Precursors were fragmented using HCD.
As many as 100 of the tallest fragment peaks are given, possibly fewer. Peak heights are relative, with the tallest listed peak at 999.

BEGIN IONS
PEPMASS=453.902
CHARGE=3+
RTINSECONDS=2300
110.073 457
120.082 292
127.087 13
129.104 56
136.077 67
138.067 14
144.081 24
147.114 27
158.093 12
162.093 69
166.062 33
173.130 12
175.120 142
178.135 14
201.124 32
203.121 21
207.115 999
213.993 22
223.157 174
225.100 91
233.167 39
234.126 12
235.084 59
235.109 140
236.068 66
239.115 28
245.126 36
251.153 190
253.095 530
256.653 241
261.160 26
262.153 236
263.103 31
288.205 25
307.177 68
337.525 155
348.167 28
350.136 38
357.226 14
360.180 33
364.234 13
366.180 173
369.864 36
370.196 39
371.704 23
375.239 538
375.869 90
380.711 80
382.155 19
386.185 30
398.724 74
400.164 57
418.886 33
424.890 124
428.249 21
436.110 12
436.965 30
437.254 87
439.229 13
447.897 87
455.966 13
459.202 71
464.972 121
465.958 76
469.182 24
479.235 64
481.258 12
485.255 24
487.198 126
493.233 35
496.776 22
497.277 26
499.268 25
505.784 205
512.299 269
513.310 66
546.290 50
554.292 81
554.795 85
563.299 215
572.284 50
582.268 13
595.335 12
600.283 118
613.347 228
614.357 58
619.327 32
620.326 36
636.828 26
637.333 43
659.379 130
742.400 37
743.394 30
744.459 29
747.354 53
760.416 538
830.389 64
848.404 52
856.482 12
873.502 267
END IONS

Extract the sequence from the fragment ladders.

In neutral form, the 3+ precursor at m/z 453.902 has a mass of 1358.684 Da.

Starting from water plus a proton (19.018), the y series reads from the C-terminus:
y1 175.120: +156.102 = R
y2 262.153: +87.033 = S
y3 375.239: +113.086 = L/I
y4 512.299: +137.060 = H
y5 613.347: +101.048 = T
y6 760.416: +147.069 = F
y7 873.502: +113.086 = L/I
Whole peptide (MH+) minus the last y ion: 486.19 = a gap, left open

b ladder (N-terminus first), start = proton (1.007):
b2 235.109: +234.102 = possibly A + Y, or F + S, or H + P
b3 350.136: +115.027 = D
b4 487.198: +137.062 = H
b5 600.283: +113.085 = L/I
b6 747.354: +147.071 = F
b7 848.404: +101.050 = T

What the steps support is [gap 234.102]DHLFTHLSR; they leave the rest open. L = Leu or Ile.

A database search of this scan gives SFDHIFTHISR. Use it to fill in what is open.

234.102 = SF (calculated 234.100)
The whole peptide comes to 1358.673 Da, against 1358.684 measured.

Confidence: 0.99
Annotated peaks: {"110.073": "immonium H", "120.082": "immonium F", "158.093": "y1-NH3+", "173.130": "internal IS-CO", "175.120": "y1+", "201.124": "internal IS", "207.115": "a2+", "223.157": "internal HI-CO", "225.100": "internal DH-CO", "233.167": "internal IF-CO", "235.109": "b2+", "239.115": "internal TH", "245.126": "y2-NH3+", "251.153": "internal HI", "253.095": "internal DH", "256.653": "y4++", "261.160": "internal IF", "262.153": "y2+", "263.103": "internal FD", "307.177": "y5++", "337.525": "y8+++", "350.136": "b3+", "357.226": "y3-H2O+", "366.180": "internal DHI", "371.704": "y6-H2O++", "375.239": "y3+", "375.869": "y9+++", "380.711": "y6++", "386.185": "internal FTH", "400.164": "internal FDH", "424.890": "y10+++", "428.249": "y7-H2O++", "437.254": "y7++", "447.897": "precursor-H2O+++", "459.202": "a4+", "469.182": "b4-H2O+", "487.198": "b4+", "493.233": "b8++", "496.776": "y8-H2O++", "497.277": "y8-H2O++ isotope", "499.268": "internal HIFT", "505.784": "y8++", "512.299": "y4+", "554.292": "y9-H2O++", "554.795": "y9-H2O++ isotope", "563.299": "y9++", "572.284": "a5+", "582.268": "b5-H2O+", "595.335": "y5-H2O+", "600.283": "b5+", "613.347": "y5+", "636.828": "y10++", "742.400": "y6-H2O+", "743.394": "y6-NH3+", "747.354": "b6+", "760.416": "y6+", "830.389": "b7-H2O+", "848.404": "b7+", "856.482": "y7-NH3+", "873.502": "y7+"}